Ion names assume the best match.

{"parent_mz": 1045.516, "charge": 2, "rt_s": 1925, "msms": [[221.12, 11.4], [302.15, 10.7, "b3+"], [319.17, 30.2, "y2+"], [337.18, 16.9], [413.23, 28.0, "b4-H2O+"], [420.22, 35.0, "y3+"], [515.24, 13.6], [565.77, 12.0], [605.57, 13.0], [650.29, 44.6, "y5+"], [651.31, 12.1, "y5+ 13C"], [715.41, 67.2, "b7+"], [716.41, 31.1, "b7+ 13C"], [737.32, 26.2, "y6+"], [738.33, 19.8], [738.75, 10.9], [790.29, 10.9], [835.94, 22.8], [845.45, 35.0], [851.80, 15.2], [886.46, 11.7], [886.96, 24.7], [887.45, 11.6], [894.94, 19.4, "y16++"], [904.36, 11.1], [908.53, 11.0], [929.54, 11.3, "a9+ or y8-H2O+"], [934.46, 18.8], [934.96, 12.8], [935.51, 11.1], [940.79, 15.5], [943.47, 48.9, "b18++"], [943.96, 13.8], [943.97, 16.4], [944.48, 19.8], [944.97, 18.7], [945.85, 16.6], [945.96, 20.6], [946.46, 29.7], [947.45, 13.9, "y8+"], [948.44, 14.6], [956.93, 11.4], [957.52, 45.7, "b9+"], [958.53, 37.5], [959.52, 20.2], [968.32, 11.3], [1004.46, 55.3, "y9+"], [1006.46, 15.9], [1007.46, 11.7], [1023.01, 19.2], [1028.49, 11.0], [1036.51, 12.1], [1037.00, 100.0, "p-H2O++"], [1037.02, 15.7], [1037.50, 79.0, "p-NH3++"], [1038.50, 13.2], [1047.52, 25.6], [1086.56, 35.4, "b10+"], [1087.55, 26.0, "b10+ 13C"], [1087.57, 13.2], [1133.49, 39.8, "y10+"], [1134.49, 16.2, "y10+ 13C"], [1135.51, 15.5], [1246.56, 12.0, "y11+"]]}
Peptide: TVTEKGVEIEGPLSTETNW
Confidence: 99%
PTMs: none
Matched intensity: 53%
Bonds covered: 11 of 18
Protein: Proteasome subunit beta type-4 (PSMB4, P28070)
Protein positions: 236-254
Termini: one end was not made by the enzyme
Stretches of unproven order: T1-T3, E4-V7, P12-L13, T15-E16

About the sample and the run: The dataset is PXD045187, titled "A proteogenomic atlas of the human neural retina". Sample from Homo sapiens. Proteogenomic atlas of the healthy human neural retina, combining long-read RNA sequencing, whole-genome sequencing and shotgun proteomics to find novel transcript and protein isoforms. Neural retina from three donors without visual impairment was digested with several proteases to maximise coverage and searched against a custom database of predicted novel open reading frames. Retina homogenised, reduced/alkylated, in-solution digestion with trypsin, chymotrypsin or LysC+AspN; Evosep One C18 (30 samples/day), timsTOF Pro 2, positive mode dda-PASEF. The sample: material: neural retina; clinical group: healthy (no visual impairment). For digestion, chymotrypsin was used. Source instrument: timsTOF Pro 2. Fragment m/z values are accurate only to about 0.5.